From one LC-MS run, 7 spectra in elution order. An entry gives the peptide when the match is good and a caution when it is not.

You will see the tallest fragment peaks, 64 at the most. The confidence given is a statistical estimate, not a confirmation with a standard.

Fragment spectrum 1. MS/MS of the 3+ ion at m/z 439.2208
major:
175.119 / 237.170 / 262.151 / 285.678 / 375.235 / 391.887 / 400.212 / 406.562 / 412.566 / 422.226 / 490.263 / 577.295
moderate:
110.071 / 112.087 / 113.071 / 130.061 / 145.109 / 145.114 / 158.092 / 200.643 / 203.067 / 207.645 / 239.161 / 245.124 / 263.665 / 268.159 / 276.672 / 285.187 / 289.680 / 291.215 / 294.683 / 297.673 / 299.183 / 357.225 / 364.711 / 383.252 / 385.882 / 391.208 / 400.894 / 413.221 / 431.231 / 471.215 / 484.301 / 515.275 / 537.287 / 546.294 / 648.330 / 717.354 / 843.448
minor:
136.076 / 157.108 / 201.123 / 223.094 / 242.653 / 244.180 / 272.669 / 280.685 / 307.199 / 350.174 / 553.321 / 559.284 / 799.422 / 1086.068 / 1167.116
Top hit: (itraq4)-VRTS(ph)ASDLSR
ID confidence: very likely, 95%
Assigned peaks: 175.119 = y1, 262.151 = y2, 375.235 = y3, 490.263 = y4, 577.295 = y5, 648.330 = y6, 244.180 = b1, 200.643 = b2²⁺, 471.215 = b7²⁺, 157.108 = y1-H2O, 158.092 = y1-NH3, 245.124 = y2-NH3, 357.225 = y3-H2O, 559.284 = y5-H2O, 717.354 = y7-H3PO4, 383.252 = b2-NH3, 484.301 = b3-NH3, 242.653 = b3-NH3²⁺, 285.678 = b4-H3PO4²⁺, 364.711 = b6-H3PO4²⁺, 843.448 = b7-H3PO4, 422.226 = b7-H3PO4²⁺, 406.562 = precursor-H3PO4³⁺, 201.123 = int. LS, 203.067 = int. SD, 112.087 = immonium R-NH3, 145.109 = cleaved tag

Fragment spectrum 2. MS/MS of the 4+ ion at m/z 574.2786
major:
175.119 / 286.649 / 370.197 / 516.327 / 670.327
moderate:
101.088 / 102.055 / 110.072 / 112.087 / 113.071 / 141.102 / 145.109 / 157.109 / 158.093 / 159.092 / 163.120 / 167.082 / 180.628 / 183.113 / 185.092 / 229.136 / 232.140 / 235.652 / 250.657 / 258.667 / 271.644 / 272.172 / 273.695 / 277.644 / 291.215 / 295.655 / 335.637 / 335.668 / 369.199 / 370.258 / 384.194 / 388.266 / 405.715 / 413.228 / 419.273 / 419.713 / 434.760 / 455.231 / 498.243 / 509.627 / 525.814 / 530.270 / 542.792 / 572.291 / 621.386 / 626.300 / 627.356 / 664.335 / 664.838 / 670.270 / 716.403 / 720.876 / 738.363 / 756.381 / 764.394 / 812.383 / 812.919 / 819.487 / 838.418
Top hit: (itraq4)-RSS(ph)DPSLNEK(itraq4)WQEHGR
ID confidence: toss-up, 50%
Lower-ranked matches: (itraq4)-RS(ph)SDPSLNEK(itraq4)WQEHGR [toss-up, 50%]
Assigned peaks, assuming the first: 175.119 = y1, 232.140 = y2, 369.199 = y3, 498.243 = y4, 626.300 = y5, 812.383 = y6, 542.792 = y7²⁺, 664.335 = y9²⁺, 720.876 = y10²⁺, 764.394 = y11²⁺, 812.919 = y12²⁺, 670.270 = b4, 335.637 = b4²⁺, 157.109 = y1-H2O, 158.093 = y1-NH3, 229.136 = b3-H3PO4²⁺, 572.291 = b4-H3PO4, 286.649 = b4-H3PO4²⁺, 756.381 = b6-H3PO4, 102.055 = immonium E, 110.072 = immonium H, 112.087 = immonium R-NH3, 159.092 = immonium W, 145.109 = cleaved tag, 664.838 = y9²⁺ M+1

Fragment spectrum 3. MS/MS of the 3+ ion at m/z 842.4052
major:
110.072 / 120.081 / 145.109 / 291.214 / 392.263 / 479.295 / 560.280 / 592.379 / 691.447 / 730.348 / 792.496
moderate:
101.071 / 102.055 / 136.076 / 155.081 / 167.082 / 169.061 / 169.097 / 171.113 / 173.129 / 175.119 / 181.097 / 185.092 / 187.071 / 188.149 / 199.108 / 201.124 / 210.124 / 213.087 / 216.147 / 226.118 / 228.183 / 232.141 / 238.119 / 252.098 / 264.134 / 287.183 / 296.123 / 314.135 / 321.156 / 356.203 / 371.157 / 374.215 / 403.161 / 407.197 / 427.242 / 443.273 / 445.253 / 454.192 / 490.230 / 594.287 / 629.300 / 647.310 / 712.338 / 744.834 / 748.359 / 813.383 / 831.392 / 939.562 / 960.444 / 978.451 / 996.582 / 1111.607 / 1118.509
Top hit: (itraq4)-AASADSTTEGT(ph)PTDGFTVLSTK(itraq4)
ID confidence: very likely, 90%
Assigned peaks: 291.214 = y1, 392.263 = y2, 479.295 = y3, 592.379 = y4, 691.447 = y5, 792.496 = y6, 939.562 = y7, 996.582 = y8, 1111.607 = y9, 216.147 = b1, 287.183 = b2, 374.215 = b3, 445.253 = b4, 560.280 = b5, 647.310 = b6, 748.359 = b7, 978.451 = b9, 356.203 = b3-H2O, 427.242 = b4-H2O, 629.300 = b6-H2O, 730.348 = b7-H2O, 831.392 = b8-H2O, 960.444 = b9-H2O, 1118.509 = b11-H3PO4, 188.149 = a1, 171.113 = int. PT-CO, 173.129 = int. TV-CO, 181.097 = int. PT-H2O, 187.071 = int. AD, 199.108 = int. PT, 201.124 = int. TV, 296.123 = int. PTD-H2O, 314.135 = int. PTD, 371.157 = int. PTDG, 102.055 = immonium E, 120.081 = immonium F, 145.109 = cleaved tag

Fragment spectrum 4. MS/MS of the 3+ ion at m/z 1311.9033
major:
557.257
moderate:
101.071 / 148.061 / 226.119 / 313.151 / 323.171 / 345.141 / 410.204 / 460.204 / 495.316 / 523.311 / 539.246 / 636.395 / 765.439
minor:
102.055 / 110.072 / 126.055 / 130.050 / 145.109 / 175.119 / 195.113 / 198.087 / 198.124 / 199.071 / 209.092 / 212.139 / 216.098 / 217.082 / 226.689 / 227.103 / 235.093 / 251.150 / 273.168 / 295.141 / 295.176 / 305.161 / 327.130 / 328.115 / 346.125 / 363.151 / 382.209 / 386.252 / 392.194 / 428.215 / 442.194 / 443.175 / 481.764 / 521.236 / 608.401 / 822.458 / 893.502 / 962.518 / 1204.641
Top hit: (itraq4)-QLHIEGAS(ph)LELSDDDTESK(itraq4)TS(ph)DVNDTQPPQSE
ID confidence: long shot, 20%
Lower-ranked matches: (itraq4)-QLHIEGAS(ph)LELS(ph)DDDTESK(itraq4)TSDVNDTQPPQSE [long shot, 20%]; (itraq4)-QLHIEGAS(ph)LELSDDDTES(ph)K(itraq4)TSDVNDTQPPQSE [long shot, 20%]; (itraq4)-QLHIEGAS(ph)LELSDDDTESK(itraq4)T(ph)SDVNDTQPPQSE [long shot, 10%]; another sequence or form [long shot, 30%]
Assigned peaks, assuming the first: 148.061 = y1, 235.093 = y2, 363.151 = y3, 460.204 = y4, 557.257 = y5, 273.168 = b1, 386.252 = b2, 523.311 = b3, 636.395 = b4, 765.439 = b5, 822.458 = b6, 893.502 = b7, 130.050 = y1-H2O, 217.082 = y2-H2O, 345.141 = y3-H2O, 346.125 = y3-NH3, 442.194 = y4-H2O, 443.175 = y4-NH3, 539.246 = y5-H2O, 962.518 = b8-H3PO4, 481.764 = b8-H3PO4²⁺, 1204.641 = b10-H3PO4, 495.316 = a3, 608.401 = a4, 195.113 = int. PP, 198.087 = int. QS-H2O, 198.124 = int. QP-CO, 216.098 = int. QS, 226.119 = int. QP, 251.150 = int. LH, 295.141 = int. PQS-H2O, 313.151 = int. PQS, 323.171 = int. QPP, 410.204 = int. PPQS, 101.071 = immonium Q, 102.055 = immonium E, 110.072 = immonium H, 145.109 = cleaved tag

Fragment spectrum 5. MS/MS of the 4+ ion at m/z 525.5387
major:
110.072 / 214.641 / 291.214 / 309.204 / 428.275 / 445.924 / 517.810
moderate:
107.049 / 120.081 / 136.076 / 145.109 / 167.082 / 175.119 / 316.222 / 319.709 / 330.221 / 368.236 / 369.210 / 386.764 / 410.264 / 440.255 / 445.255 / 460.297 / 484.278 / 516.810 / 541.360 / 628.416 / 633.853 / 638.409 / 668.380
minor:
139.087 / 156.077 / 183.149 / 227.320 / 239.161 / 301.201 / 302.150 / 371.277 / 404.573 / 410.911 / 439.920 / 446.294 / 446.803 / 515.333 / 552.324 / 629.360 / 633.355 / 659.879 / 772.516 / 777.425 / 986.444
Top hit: (itraq4)-LK(itraq4)ELFDYS(ph)PPLHK(itraq4)
ID confidence: near certain, 98%
Assigned peaks: 291.214 = y1, 428.275 = y2, 214.641 = y2²⁺, 541.360 = y3, 638.409 = y4, 319.709 = y4²⁺, 368.236 = y5²⁺, 330.221 = b3²⁺, 772.516 = b4, 386.764 = b4²⁺, 460.297 = b5²⁺, 517.810 = b6²⁺, 410.264 = y2-H2O, 484.278 = y7-H3PO4²⁺, 633.853 = b8-H3PO4²⁺, 445.255 = int. PPLH, 515.333 = int. K(itraq4)EL, 110.072 = immonium H, 120.081 = immonium F, 136.076 = immonium Y, 145.109 = cleaved tag

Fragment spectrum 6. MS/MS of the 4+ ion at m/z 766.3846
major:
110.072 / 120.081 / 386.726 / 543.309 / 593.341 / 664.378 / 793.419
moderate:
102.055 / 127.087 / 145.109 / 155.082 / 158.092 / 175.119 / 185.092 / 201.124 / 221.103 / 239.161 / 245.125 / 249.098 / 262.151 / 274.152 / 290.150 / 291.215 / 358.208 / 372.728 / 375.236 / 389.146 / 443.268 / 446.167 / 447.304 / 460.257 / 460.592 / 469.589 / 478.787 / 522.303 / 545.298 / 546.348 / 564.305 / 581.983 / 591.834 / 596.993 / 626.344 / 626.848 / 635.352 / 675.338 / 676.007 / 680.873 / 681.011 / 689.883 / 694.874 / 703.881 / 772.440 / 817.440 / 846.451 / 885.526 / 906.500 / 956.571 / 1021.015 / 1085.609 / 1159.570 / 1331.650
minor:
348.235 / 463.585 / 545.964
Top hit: (itraq4)-EK(itraq4)PELAEPSHLNGPSS(ph)DLEAAFLSR
ID confidence: toss-up, 50%
Lower-ranked matches: (itraq4)-EK(itraq4)PELAEPSHLNGPS(ph)SDLEAAFLSR [long shot, 35%]; (itraq4)-EK(itraq4)PELAEPS(ph)HLNGPSSDLEAAFLSR [long shot, 15%]
Assigned peaks, assuming the first: 175.119 = y1, 262.151 = y2, 375.236 = y3, 522.303 = y4, 593.341 = y5, 664.378 = y6, 793.419 = y7, 906.500 = y8, 274.152 = b1, 546.348 = b2, 772.440 = b4, 386.726 = b4²⁺, 885.526 = b5, 443.268 = b5²⁺, 956.571 = b6, 478.787 = b6²⁺, 1085.609 = b7, 543.309 = b7²⁺, 591.834 = b8²⁺, 635.352 = b9²⁺, 703.881 = b10²⁺, 469.589 = b10³⁺, 817.440 = b12²⁺, 545.298 = b12³⁺, 564.305 = b13³⁺, 158.092 = y1-NH3, 245.125 = y2-NH3, 358.208 = y3-NH3, 1331.650 = y13-H3PO4, 626.344 = b9-H2O²⁺, 694.874 = b10-H2O²⁺, 127.087 = int. GP-CO, 155.082 = int. GP, 185.092 = int. PS, 201.124 = int. LS, 290.150 = int. AAF, 102.055 = immonium E, 110.072 = immonium H, 120.081 = immonium F, 145.109 = cleaved tag, 626.848 = b9-H2O²⁺ M+1

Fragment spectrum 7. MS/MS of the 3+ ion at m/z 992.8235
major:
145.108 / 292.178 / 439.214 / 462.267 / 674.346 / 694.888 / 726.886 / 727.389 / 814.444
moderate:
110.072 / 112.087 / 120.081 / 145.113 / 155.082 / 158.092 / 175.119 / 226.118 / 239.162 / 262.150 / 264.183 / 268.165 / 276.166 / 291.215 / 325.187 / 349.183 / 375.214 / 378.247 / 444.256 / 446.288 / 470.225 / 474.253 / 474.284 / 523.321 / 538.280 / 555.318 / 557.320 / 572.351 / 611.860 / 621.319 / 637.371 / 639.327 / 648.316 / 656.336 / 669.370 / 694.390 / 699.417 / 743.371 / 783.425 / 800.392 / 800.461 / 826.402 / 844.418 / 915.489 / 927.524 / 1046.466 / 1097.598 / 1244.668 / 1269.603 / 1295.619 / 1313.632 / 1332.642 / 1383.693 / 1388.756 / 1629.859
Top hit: (itraq4)-FM(ox)VTPTK(itraq4)IDDIPGLSDTS(ph)PDLSSR
ID confidence: near certain, 98%
Assigned peaks: 175.119 = y1, 262.150 = y2, 349.183 = y3, 462.267 = y4, 674.346 = y6, 292.178 = b1, 439.214 = b2, 538.280 = b3, 639.327 = b4, 555.318 = b7²⁺, 611.860 = b8²⁺, 669.370 = b9²⁺, 726.886 = b10²⁺, 783.425 = b11²⁺, 158.092 = y1-NH3, 444.256 = y4-H2O, 656.336 = y6-H2O, 743.371 = y7-H3PO4, 844.418 = y8-H3PO4, 1046.466 = y10-H3PO4, 1313.632 = y13-H3PO4, 375.214 = b2-CH4SO, 474.284 = b3-CH4SO, 621.319 = b4-H2O, 1388.756 = b10-CH4SO, 264.183 = a1, 155.082 = int. PG, 268.165 = int. IPG, 470.225 = int. PGLSD, 572.351 = int. TPTK(itraq4), 699.417 = int. PTK(itraq4)ID, 814.444 = int. PTK(itraq4)IDD, 112.087 = immonium R-NH3, 120.081 = immonium F, 145.108 = cleaved tag, 727.389 = b10²⁺ M+1

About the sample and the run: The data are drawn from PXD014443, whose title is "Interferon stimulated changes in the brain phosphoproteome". The biological material was derived from Mus musculus. The proteins underwent trypsin digestion. Instrument used: Q Exactive.